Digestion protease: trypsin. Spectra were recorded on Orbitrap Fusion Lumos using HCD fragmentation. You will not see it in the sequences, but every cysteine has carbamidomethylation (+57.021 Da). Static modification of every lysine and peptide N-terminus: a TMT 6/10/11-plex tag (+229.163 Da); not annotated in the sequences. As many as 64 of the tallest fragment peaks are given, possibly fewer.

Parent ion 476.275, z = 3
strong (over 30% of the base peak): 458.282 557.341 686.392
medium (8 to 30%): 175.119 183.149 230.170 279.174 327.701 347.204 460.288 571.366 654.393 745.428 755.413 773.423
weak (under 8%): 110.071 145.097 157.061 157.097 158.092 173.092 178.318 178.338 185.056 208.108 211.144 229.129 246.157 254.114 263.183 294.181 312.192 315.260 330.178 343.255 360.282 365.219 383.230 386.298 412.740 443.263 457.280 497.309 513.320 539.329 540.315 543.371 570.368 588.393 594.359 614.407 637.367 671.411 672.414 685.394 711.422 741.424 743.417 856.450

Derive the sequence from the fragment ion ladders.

Precursor at m/z 476.275 and 3+, hence neutral mass 1425.803 Da.

Stepping through the y ions from the C-terminus, beginning from water plus a proton (19.018):
y1 175.119: +156.101 = R
y2 246.157: +71.038 = A
y3 347.204: +101.047 = T
y4 460.288: +113.084 = L/I
y5 557.341: +97.053 = P
y6 654.393: +97.052 = P
y7 741.424: +87.031 = S
y8 856.450: +115.026 = D
The last y ion falls 570.36 short of MH+, which corresponds to a stretch of undetermined residues

b series, N-terminal residue first, counted from a proton (1.007):
b1 343.255: +342.248 = L/I with the terminal +229.16
b2 458.282: +115.027 = D
b3 571.366: +113.084 = L/I
b4 686.392: +115.026 = D
b5 773.423: +87.031 = S

Record: peptide LDIDSPPITAR, matched; mass 1425.803 Da, calculated. These steps cannot tell L from I.

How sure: very high
What each peak is:
557.34 → y5
686.39 → b4
458.28 → b2
773.42 → b5
755.41 → b5-H2O
571.37 → b3
327.70 → y6 2+
654.39 → y6
460.29 → y4
279.17 → y5 2+
347.20 → y3
175.12 → y1
745.43 → a5
230.17 → cleaved tag
183.15 → PI-CO internal
343.26 → b1
540.32 → y5-NH3
741.42 → y7
330.18 → y3-NH3
211.14 → PI internal
543.37 → a3
312.19 → PIT internal
315.26 → a1
158.09 → y1-NH3
637.37 → y6-NH3
246.16 → y2
539.33 → y5-H2O
229.13 → y2-NH3
173.09 → TA internal
383.23 → PITA internal
145.10 → TA-CO internal
856.45 → y8
443.26 → y4-NH3
294.18 → PIT-H2O internal